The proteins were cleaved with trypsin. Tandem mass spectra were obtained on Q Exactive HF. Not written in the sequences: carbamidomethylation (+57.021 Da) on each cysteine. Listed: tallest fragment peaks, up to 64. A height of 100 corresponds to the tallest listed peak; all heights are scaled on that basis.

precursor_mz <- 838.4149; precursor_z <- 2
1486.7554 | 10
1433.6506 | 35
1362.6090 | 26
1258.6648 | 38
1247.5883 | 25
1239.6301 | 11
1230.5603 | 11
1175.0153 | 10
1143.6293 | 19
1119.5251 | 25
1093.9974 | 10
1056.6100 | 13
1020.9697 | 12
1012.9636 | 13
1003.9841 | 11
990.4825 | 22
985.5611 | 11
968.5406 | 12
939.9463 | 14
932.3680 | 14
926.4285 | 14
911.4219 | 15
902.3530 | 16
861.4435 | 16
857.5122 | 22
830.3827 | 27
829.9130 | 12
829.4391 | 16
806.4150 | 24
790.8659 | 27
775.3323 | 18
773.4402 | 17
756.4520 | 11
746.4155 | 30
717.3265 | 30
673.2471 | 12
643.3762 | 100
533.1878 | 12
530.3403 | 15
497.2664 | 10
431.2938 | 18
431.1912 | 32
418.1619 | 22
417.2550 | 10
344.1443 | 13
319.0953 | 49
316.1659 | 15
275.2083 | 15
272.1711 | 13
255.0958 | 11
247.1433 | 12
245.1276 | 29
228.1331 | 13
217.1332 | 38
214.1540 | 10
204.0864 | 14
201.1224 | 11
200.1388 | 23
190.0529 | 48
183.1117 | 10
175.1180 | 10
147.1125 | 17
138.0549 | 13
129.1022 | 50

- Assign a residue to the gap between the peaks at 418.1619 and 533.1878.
  Peak-to-peak difference 115.0259; matches aspartate (D), residue mass 115.0269.

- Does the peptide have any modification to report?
  Yes, list acetylation on the N-terminus and oxidation on M1.

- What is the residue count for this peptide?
  15 residues.

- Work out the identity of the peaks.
  147.1125 [y1], 275.2083 [y2], 431.2938 [y4], 643.3762 [y6], 756.4520 [y7], 857.5122 [y8], 985.5611 [y9], 1056.6100 [y10], 1143.6293 [y11], 1258.6648 [y12], 1486.7554 [y14], 190.0529 [b1], 319.0953 [b2], 418.1619 [b3], 533.1878 [b4], 129.1022 [y1-H2O], 968.5406 [y9-NH3], 255.0958 [b2-CH4SO], 673.2471 [b6-H2O], 902.3530 [b8-H2O], 806.4150 [parent-CH4SO^2], 829.9130 [parent-NH3^2], 344.1443 [int(EVD)]

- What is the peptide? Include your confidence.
  (ac)-M(ox)EVDSAQTIPDGVKK [99%]

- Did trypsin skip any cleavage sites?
  1 missed: after K14.

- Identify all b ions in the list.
  b1, b2, b3 and b4.

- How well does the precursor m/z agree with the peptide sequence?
  With a calculated m/z of 838.4140, the error comes to +1.1 ppm.

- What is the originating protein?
  Neurochondrin-like protein (103316962, A0A7M7M241), residues 1 to 15.